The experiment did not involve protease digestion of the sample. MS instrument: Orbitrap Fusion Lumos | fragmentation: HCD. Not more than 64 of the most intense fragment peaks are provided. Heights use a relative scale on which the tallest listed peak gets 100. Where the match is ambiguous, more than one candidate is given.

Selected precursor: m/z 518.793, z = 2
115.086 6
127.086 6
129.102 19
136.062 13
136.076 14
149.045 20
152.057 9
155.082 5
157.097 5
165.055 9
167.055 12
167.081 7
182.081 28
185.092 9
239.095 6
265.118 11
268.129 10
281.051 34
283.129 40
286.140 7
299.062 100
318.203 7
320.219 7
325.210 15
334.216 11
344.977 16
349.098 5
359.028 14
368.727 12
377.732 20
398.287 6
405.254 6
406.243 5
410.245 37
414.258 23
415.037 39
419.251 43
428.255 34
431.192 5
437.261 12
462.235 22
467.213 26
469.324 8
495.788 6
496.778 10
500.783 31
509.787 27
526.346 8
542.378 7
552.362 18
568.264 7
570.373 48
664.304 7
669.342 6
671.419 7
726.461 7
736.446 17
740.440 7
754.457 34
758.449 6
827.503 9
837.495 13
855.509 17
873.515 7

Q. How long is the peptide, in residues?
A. 9 residues long.

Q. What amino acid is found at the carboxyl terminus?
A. Tyrosine, written Y.

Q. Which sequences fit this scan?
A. RLKATPSTY
Probability correct: 99%

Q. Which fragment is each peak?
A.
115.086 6 ?
127.086 6 ?
129.102 19 ?
136.062 13 ?
136.076 14 immonium Y
149.045 20 ?
152.057 9 ?
155.082 5 ?
157.097 5 PS-CO internal
165.055 9 ?
167.055 12 ?
167.081 7 PS-H2O internal
182.081 28 y1
185.092 9 PS internal
239.095 6 ?
265.118 11 y2-H2O
268.129 10 TPS-H2O internal
281.051 34 ?
283.129 40 y2
286.140 7 TPS internal
299.062 100 ?
318.203 7 ?
320.219 7 ?
325.210 15 b6-H2O 2+
334.216 11 b6 2+
344.977 16 ?
349.098 5 ?
359.028 14 ?
368.727 12 b7-H2O 2+
377.732 20 b7 2+
398.287 6 b3
405.254 6 ?
406.243 5 ?
410.245 37 ?
414.258 23 ?
415.037 39 ?
419.251 43 b8-H2O 2+
428.255 34 b8 2+
431.192 5 ?
437.261 12 ?
462.235 22 ?
467.213 26 y4
469.324 8 b4
495.788 6 ?
496.778 10 ?
500.783 31 ?
509.787 27 parent-H2O 2+
526.346 8 ?
542.378 7 a5
552.362 18 b5-H2O
568.264 7 y5
570.373 48 b5
664.304 7 ?
669.342 6 ?
671.419 7 ?
726.461 7 a7
736.446 17 b7-H2O
740.440 7 ?
754.457 34 b7
758.449 6 ?
827.503 9 ?
837.495 13 b8-H2O
855.509 17 b8
873.515 7 ?

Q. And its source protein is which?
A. Protein PRRC2A (PRRC2A, P48634), residues 2089 to 2097.

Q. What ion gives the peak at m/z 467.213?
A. The annotation at m/z 467.213 is y4, which stands for the last 4 residues (PSTY), charge 1+.